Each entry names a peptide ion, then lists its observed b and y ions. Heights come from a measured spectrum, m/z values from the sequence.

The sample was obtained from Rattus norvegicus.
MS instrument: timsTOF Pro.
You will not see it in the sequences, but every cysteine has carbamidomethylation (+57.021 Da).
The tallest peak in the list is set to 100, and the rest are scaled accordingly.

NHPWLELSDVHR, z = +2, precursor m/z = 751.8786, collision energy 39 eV
252.109	81	b2
312.178	82	y2
349.162	81	b3
411.246	69	y3
613.305	31	y5
648.325	58	b5
855.432	100	y7
968.516	75	y8
1251.648	48	y10

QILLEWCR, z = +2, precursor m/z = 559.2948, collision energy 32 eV
242.150	86	b2
468.318	62	b4
521.229	79	y3
650.271	85	y4
763.356	98	y5
876.440	91	y6
943.471	8	b7
989.524	100	y7

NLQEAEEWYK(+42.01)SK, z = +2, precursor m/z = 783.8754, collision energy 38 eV
228.134	41	b2
234.145	98	y2
356.193	36	b3
404.250	44	y3
485.235	65	b4
556.273	73	b5
567.314	91	y4
685.315	34	b6
753.393	49	y5
814.358	40	b7
882.436	64	y6
1000.437	33	b8
1011.478	78	y7
1082.515	36	y8
1163.500	27	b9
1211.558	100	y9
1339.616	32	y10
1452.701	27	y11

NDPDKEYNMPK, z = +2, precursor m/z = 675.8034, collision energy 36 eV
375.206	100	y3
489.249	55	y4
570.252	44	b5
652.312	61	y5
781.355	76	y6
862.358	36	b7
909.450	35	y7
976.401	21	b8
1024.477	21	y8
1107.441	56	b9
1121.530	48	y9

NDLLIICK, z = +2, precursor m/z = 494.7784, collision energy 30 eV
307.143	100	y2
343.161	31	b3
420.228	73	y3
456.245	53	b4
533.312	58	y4
569.329	4	b5
646.396	27	y5

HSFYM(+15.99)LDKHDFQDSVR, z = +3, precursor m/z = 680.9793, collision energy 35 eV
361.219	64	y3
502.233	92	y8++
535.230	47	b4
566.281	62	y9++
604.305	38	y5
680.336	81	y11++
682.265	39	b5
751.373	76	y6
753.854	84	y12++
795.349	71	b6
835.386	88	y13++
840.859	10	b13++
866.400	100	y7
908.920	92	y14++
910.376	29	b7
933.909	27	b15++
952.436	89	y15++
1003.459	75	y8
1038.471	65	b8
1131.554	59	y9